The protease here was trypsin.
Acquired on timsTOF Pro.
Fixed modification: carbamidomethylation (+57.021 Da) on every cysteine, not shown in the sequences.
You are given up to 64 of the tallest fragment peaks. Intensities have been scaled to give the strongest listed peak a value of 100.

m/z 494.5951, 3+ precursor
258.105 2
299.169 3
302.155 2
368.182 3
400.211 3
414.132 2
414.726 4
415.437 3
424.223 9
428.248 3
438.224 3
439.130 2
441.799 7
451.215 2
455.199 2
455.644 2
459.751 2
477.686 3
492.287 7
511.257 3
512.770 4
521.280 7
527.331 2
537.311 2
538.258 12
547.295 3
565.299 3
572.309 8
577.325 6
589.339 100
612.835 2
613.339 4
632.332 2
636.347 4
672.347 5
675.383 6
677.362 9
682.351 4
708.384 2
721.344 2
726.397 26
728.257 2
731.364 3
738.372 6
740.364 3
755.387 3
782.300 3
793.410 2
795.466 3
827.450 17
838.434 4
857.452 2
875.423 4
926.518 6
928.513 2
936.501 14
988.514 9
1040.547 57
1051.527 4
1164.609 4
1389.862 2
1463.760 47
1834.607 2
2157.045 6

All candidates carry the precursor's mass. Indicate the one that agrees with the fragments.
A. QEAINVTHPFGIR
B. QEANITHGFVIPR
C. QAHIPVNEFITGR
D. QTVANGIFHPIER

QEAINVTHPFGIR, labeled A. Tally of matched b and y ions: 10 for A, 5 for B, 2 for C and 1 for D.

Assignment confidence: near certain
Fragment matches: 492.29 is y4; 589.34 is y5; 726.40 is y6; 827.45 is y7; 926.52 is y8; 1040.55 is y9; 577.33 is y10^2; 612.84 is y11^2; 677.36 is y12^2; 258.11 is b2; 572.31 is y5-NH3; 424.22 is b4-H2O; 538.26 is b5-H2O; 738.37 is b7-H2O; 875.42 is b8-H2O; 438.22 is b8-H2O^2; 299.17 is AIN internal; 428.25 is INVT internal